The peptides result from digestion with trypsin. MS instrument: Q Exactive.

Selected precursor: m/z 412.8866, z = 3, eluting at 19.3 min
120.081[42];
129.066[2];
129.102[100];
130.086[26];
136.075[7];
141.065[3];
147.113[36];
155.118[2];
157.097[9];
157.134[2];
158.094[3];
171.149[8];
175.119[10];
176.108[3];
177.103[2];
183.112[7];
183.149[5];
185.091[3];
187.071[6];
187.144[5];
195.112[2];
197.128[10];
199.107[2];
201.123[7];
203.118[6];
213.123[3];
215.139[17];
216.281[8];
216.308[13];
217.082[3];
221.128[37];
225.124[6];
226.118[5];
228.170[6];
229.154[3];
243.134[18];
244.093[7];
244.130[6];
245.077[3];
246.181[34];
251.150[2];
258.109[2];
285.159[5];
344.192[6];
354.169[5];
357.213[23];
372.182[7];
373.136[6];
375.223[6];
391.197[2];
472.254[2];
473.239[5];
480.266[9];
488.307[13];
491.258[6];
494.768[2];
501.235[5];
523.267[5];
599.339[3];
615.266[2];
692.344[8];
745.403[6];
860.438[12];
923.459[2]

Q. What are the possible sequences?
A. TFKDGAELEVK
P(correct): 99%

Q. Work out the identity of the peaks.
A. 129.102: y1-H2O, 120.081: imm. F, 221.128: a2, 147.113: y1, 246.181: y2, 130.086: y1-NH3, 357.213: y3-H2O, 488.307: y4, 860.438: y8, 244.093: DGA internal, 375.223: y3, 745.403: y7, 228.170: y2-H2O, 373.136: DGAE internal, 229.154: y2-NH3, 599.339: y5-H2O, 494.768: y9++, 391.197: FKD internal, 258.109: GAE internal

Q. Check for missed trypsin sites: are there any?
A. The sequence shows 1: after K3.

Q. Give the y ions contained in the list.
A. y1, y2, y3, y4, y7, y8 and y9.

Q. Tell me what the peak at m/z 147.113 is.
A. Ion: y1. m/z: 147.113. Corresponds to the last residue (K), charge 1+.

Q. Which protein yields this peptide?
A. Bet v1-like protein (AA0117_g4535, A0A177DF78, Alternaria alternata), residues 59 to 69.